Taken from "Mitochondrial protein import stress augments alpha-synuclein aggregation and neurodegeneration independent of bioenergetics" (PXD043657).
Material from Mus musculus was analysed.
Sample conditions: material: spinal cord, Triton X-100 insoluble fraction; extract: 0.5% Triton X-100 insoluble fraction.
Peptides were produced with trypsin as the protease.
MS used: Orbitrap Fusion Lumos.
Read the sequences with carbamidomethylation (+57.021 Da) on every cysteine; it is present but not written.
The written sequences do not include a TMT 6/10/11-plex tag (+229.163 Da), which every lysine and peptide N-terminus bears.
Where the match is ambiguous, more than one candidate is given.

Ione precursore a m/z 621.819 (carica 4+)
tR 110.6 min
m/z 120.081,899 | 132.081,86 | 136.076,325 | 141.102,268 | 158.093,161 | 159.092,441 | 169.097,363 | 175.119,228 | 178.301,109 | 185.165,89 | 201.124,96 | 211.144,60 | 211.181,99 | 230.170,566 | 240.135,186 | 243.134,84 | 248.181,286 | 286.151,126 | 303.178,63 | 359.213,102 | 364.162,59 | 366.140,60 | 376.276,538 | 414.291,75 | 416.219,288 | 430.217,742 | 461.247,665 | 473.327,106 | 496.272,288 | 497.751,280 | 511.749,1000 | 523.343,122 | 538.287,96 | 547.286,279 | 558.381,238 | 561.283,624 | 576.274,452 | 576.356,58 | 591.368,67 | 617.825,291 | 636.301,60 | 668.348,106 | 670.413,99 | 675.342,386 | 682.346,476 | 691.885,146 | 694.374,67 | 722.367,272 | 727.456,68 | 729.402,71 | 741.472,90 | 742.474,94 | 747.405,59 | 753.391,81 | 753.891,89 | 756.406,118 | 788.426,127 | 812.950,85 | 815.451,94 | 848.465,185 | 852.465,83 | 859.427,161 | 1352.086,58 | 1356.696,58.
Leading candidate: EHPEHYVLEWFLVDGTGAR (prob. 99%)
PTMs: only the fixed ones
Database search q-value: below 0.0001
From protein: Basal cell adhesion molecule (Bcam, Q9R069)
Location: 51-69
Organism: Mus musculus
Neutral mass: 2483.247 Da
Residues the ladder does not order: P3-E4, W10-F11, G15-T16, G17-A18
Peak assignments:
m/z 175.119: y1 +R
m/z 303.178: y3 +GA
m/z 461.247: y5 +GT
m/z 576.274: y6 +D
m/z 675.342: y7 +V
m/z 788.426: y8 +L
m/z 359.213: b1 +E
m/z 496.272: b2 +H
m/z 722.367: b4 +PE
m/z 859.427: b5 +H
m/z 430.217: b5++
m/z 511.749: b6++ +Y
m/z 561.283: b7++ +V
m/z 617.825: b8++ +L
m/z 682.346: b9++ +E
m/z 158.093: y1-NH3
m/z 286.151: y3-NH3
m/z 694.374: a4
m/z 243.134: internal-LE
m/z 364.162: internal-HPE
m/z 120.081: imm F
m/z 136.076: imm Y
m/z 159.092: imm W
m/z 230.170: cleaved tag